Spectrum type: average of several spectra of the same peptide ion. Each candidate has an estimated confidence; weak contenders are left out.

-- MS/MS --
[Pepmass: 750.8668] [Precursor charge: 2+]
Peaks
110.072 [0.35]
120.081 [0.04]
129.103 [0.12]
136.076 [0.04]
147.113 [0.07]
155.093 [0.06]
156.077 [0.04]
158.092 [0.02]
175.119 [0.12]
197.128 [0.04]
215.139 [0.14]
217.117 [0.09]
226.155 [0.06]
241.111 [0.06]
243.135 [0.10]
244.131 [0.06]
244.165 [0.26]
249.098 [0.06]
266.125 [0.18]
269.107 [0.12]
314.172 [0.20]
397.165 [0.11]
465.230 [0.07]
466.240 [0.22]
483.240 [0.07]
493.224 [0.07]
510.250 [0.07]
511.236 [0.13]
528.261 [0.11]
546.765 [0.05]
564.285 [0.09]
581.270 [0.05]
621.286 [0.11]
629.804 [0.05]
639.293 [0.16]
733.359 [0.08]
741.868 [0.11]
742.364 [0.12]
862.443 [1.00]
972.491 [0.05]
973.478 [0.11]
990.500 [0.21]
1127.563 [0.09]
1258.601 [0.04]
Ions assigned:
175.119,y1
466.240,y3
581.270,y4
862.443,y7
990.500,y8
1127.563,y9
564.285,y9++
1258.601,y10
629.804,y10++
243.135,b2
511.236,b4
639.293,b5
158.092,y1-NH3
972.491,y8-H2O
973.478,y8-NH3
493.224,b4-H2O
621.286,b5-H2O
215.139,a2
483.240,a4
741.868,precursor-H2O++
241.111,MH-CO internal
266.125,HQ internal
269.107,MH internal
397.165,MHQ internal
510.250,IMHQ internal
110.072,H immonium
136.076,Y immonium
742.364,precursor-H2O++ M+1
Call: EIMHQPALDQYR
Estimated confidence: 99%
Modified residues: none
Intensity explained: 74%
Bonds covered: 7 of 11
From protein: Oxygen-dependent choline dehydrogenase (betA, P17444)
Protein positions: 433-444
Order taken from the database: E1-I2, P6-L8, Q10-Y11

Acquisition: The sample under study is from Escherichia coli. For these spectra the fragmentation method was HCD.